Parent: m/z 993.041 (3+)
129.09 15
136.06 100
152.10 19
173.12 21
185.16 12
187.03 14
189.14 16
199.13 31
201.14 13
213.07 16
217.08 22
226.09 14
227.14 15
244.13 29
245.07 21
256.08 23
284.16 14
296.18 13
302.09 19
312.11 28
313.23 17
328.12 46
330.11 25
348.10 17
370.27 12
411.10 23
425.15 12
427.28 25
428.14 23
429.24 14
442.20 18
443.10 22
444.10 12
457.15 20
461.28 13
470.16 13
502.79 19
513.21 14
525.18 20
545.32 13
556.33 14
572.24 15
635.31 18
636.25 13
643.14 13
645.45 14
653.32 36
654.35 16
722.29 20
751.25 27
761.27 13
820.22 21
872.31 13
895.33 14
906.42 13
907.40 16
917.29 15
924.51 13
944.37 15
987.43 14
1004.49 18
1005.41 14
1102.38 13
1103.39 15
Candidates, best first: no confident match
Neutral mass: 2976.101 Da

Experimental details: The sample is from Mus musculus. For these measurements the instrument was Orbitrap Fusion Lumos. The fragment scans are low resolution (about ±0.5 m/z).